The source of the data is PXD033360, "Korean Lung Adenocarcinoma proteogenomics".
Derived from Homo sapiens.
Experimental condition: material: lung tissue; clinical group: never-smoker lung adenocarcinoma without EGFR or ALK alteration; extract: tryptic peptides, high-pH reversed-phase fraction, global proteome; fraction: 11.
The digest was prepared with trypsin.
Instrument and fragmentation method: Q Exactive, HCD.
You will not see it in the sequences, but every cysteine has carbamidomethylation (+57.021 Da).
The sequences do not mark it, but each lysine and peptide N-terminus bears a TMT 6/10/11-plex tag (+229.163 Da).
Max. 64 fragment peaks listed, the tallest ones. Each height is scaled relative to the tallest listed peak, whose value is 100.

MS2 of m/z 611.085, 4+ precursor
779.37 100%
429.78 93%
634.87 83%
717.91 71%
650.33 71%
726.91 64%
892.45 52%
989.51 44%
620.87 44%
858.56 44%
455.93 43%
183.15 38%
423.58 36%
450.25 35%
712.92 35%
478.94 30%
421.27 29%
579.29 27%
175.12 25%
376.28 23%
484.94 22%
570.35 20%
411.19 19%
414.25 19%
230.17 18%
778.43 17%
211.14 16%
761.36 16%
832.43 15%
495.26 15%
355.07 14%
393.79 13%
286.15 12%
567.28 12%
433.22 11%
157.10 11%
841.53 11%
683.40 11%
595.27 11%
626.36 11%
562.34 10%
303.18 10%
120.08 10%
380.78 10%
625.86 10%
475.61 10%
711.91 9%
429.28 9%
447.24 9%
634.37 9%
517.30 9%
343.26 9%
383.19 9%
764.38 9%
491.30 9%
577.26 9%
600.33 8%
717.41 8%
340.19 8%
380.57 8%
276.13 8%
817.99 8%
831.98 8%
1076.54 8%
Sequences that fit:
1) KRDPPSEPSPLEAEFQR | near certain, 99%
Chemical formula: C102[13C]8H175N27[15N]2O33
Monoisotopic mass: 2440.3116 Da
Share of listed intensity explained: 75%
Source protein: Receptor-type tyrosine-protein phosphatase C (PTPRC, P08575)
Position in protein: 934-950
Organism: Homo sapiens
Fragment ions:
y6 779.37
b3++ 429.78
b7++ 634.87
b9-H2O++ 717.91
y5 650.33
b9++ 726.91
y7 892.45
y8 989.51
b3 858.56
b8+++ 455.93
int(PL-CO) 183.15
b7+++ 423.58
y3 450.25
b3-NH3++ 421.27
y4 579.29
y1 175.12
b9+++ 484.94
b6++ 570.35
int(PPSE) 411.19
whole tag 230.17
int(PL) 211.14
y6-H2O 761.36
y8++ 495.26
y2-NH3 286.15
y3-NH3 433.22
b3-NH3 841.53
b8++ 683.40
int(PPSEPS) 595.27
b7-NH3++ 626.36
y2 303.18
immonium F 120.08
b7-H2O++ 625.86
b10+++ 517.30
int(PLE) 340.19
b6+++ 380.57
int(FQ) 276.13
b11++ 831.98
y9 1076.54